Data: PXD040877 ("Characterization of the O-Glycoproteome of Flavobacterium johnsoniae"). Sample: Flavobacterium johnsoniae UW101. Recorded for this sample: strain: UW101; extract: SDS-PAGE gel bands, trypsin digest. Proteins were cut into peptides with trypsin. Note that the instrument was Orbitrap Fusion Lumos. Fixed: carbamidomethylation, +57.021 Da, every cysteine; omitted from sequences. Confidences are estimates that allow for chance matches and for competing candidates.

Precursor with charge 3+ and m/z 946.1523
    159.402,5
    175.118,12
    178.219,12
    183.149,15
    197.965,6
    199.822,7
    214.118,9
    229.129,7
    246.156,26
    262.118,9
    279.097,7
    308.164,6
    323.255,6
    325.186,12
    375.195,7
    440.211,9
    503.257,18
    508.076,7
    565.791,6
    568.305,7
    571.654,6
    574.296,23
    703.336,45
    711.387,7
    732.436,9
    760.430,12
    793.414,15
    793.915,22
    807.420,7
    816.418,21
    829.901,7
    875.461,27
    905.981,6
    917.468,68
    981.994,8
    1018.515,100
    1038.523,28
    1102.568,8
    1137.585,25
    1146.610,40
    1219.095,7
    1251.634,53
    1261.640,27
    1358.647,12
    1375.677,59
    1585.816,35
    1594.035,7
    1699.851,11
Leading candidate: KLGTFNVDYVNPLNDKTTLEAGAEAR
Reliability: almost certain
PTMs: none
Molecular formula: C124H198N34O42
Mass error: -1.8 ppm
Matched intensity: 86%
Protein: TonB-dependent receptor, plug (Fjoh_0252, A5FND7)
Protein positions: 417-442
Residues the ladder does not order: K1-T4, F5-V7, P12-L13, G22-A23
Assigned peaks:
    159.402,5 [n/a]
    175.118,12 [y1]
    178.219,12 [n/a]
    183.149,15 [n/a]
    197.965,6 [n/a]
    199.822,7 [n/a]
    214.118,9 [NV internal]
    229.129,7 [y2-NH3]
    246.156,26 [y2]
    262.118,9 [FN internal]
    279.097,7 [DY internal]
    308.164,6 [n/a]
    323.255,6 [n/a]
    325.186,12 [NPL internal]
    375.195,7 [y3]
    440.211,9 [PLND internal]
    503.257,18 [y5]
    508.076,7 [n/a]
    565.791,6 [n/a]
    568.305,7 [PLNDK internal]
    571.654,6 [n/a]
    574.296,23 [y6]
    703.336,45 [y7]
    711.387,7 [n/a]
    732.436,9 [a7]
    760.430,12 [b7]
    793.414,15 [y15²⁺]
    793.915,22 [y15²⁺ M+1]
    807.420,7 [n/a]
    816.418,21 [y8]
    829.901,7 [n/a]
    875.461,27 [b8]
    905.981,6 [n/a]
    917.468,68 [y9]
    981.994,8 [n/a]
    1018.515,100 [y10]
    1038.523,28 [b9]
    1102.568,8 [n/a]
    1137.585,25 [b10]
    1146.610,40 [y11]
    1219.095,7 [y22²⁺]
    1251.634,53 [b11]
    1261.640,27 [y12]
    1358.647,12 [y13-NH3]
    1375.677,59 [y13]
    1585.816,35 [y15]
    1594.035,7 [n/a]
    1699.851,11 [y16]